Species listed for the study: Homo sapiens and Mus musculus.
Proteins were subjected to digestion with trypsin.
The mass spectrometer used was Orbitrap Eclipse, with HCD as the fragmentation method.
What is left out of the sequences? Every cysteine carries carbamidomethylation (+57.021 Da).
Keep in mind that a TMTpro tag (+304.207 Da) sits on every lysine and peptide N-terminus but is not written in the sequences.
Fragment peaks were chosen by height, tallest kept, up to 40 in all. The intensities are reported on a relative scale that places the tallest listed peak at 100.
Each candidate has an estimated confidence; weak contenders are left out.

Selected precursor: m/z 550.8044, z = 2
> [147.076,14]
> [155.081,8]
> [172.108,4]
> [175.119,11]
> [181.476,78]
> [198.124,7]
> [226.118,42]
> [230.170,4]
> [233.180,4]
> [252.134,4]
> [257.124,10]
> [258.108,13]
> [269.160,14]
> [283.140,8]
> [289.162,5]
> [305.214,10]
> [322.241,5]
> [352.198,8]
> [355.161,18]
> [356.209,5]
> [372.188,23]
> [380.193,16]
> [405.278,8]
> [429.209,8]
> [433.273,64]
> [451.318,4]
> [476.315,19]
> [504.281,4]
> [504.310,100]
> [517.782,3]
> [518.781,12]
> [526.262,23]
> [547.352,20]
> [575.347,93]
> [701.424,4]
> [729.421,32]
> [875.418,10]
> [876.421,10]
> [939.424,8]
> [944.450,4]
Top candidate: QAAPGPQQ, probability 99%
Formula: C41[13C]7H78N12[15N]2O15
Monoisotopic mass: 1099.5947 Da
Error: -0.4 ppm
Intensity explained: 74%
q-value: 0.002
Observed mass: 1099.594 Da
Annotation: 504.310 (b2) | 575.347 (b3) | 433.273 (b1) | 226.118 (internal PQ) | 729.421 (b5) | 526.262 (y5) | 372.188 (y3) | 547.352 (a3) | 476.315 (a2) | 355.161 (y3-17) | 380.193 (internal PGPQ) | 147.076 (y1) | 258.108 (y2-17) | 305.214 (whole tag) | 257.124 (y2-18) | 429.209 (y4) | 155.081 (internal PG) | 405.278 (a1) | 283.140 (internal GPQ) | 198.124 (internal PQ-28) | 252.134 (internal PGP) | 701.424 (a5)